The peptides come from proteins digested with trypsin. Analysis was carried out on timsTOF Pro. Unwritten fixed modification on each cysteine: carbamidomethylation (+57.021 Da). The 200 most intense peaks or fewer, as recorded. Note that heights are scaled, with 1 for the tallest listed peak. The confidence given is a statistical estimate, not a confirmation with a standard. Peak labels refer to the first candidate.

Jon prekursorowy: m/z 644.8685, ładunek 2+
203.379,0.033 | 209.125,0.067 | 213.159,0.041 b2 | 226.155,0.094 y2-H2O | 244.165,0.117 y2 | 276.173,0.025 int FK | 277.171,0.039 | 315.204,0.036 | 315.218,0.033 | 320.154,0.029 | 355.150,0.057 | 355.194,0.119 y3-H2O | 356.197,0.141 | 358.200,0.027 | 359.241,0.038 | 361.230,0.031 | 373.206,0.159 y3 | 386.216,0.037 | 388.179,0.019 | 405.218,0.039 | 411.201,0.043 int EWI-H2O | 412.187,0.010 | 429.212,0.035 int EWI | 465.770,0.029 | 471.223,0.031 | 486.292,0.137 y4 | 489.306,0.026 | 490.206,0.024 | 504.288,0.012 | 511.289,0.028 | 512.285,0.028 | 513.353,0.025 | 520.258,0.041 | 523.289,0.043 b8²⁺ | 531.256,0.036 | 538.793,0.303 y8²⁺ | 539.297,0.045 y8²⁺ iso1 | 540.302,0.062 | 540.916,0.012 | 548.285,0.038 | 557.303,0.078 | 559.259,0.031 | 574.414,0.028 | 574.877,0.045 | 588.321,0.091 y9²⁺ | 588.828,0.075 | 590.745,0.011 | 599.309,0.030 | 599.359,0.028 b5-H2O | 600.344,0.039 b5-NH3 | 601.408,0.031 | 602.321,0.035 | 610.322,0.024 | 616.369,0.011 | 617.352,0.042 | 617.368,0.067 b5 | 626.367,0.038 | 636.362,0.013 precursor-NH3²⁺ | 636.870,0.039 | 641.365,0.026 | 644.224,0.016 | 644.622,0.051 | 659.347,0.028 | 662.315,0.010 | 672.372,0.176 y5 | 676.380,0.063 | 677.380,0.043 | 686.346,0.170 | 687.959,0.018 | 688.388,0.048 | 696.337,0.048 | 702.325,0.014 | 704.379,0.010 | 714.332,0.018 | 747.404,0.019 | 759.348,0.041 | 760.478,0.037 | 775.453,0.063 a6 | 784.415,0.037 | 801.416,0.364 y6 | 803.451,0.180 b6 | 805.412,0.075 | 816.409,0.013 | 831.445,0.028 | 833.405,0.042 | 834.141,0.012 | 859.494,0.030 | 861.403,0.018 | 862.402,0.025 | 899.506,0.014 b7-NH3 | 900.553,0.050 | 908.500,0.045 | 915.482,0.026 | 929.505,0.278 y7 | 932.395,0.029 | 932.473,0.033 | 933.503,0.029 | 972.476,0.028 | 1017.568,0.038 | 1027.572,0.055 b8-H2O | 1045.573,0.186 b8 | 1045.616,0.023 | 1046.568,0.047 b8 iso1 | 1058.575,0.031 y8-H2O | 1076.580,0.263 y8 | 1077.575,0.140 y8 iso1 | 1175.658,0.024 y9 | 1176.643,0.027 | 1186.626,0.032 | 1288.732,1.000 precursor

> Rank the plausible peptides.
IVFKEWIEPK
Probability correct: 0.99

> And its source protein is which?
Aminopeptidase (SAMN05444388_11423, A0A1M5UJM0), residues 521 to 530; number of other genes with the same peptide: 1.

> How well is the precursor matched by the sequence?
The calculated value is m/z 644.8686, and the resulting error is -0.2 ppm.

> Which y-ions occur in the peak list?
y2, y3, y4, y5, y6, y7, y8 and y9.

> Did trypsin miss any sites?
1, on the C-terminal side of K4.